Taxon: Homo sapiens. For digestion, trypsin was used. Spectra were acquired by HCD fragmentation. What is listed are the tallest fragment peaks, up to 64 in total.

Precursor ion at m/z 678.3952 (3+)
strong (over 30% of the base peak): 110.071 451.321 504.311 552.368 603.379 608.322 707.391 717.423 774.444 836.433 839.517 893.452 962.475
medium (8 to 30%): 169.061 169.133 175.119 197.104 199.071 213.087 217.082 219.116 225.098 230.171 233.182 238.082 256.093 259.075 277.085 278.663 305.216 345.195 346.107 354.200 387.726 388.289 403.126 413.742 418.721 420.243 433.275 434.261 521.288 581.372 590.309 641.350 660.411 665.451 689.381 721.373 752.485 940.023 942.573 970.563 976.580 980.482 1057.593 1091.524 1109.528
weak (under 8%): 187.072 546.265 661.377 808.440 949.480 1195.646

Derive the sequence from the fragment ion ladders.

Neutral precursor mass: 2032.164 Da, from m/z 678.3952 at charge 3+.

y ions read from the C-terminal end; the starting point is water plus a proton (19.018):
y1 451.321: +432.303 = K(+304.21)
y2 552.368: +101.047 = T
y3 665.451: +113.083 = L/I
y4 752.485: +87.034 = S
y5 839.517: +87.032 = S
y6 976.580: +137.063 = H
Beyond the last y ion, up to the whole peptide (MH+): 1056.59 = residues left unassigned

In the b series, reading runs from the N-terminus and begins at a proton (1.007):
b(n) 433.275: +432.268 = tentatively Q, or A + G, after taking off the terminal +304.21, order unknown
b(n) 504.311: +71.036 = A
b(n) 603.379: +99.068 = V
b(n) 717.423: +114.044 = N
b(n) 774.444: +57.021 = G
b(n) 970.563: +196.119 = tentatively P + V, order unknown
b(n) 1057.593: +87.030 = S

Result: {432.268}AVNG{196.119}SHSSLTK[+304.2071], incomplete where a mass is shown. Leu and Ile weigh the same, so both are written L.

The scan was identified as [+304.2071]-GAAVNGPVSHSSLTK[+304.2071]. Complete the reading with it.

432.268 Da is [+304.2071]-GA, whose residues add up to 432.266.
196.119 Da is PV, whose residues add up to 196.121.
Peptide mass: 2032.156 Da (calculated).

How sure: near certain
Fragment assignments: 451.321 y1, 552.368 y2, 665.451 y3, 752.485 y4, 839.517 y5, 976.580 y6, 433.275 b2, 504.311 b3, 603.379 b4, 717.423 b5, 774.444 b6, 970.563 b8, 1057.593 b9, 641.350 b11^2, 707.391 y11-17^2, 942.573 a8, 197.104 internal SH-28, 225.098 internal SH, 110.071 H immonium, 305.216 tag ion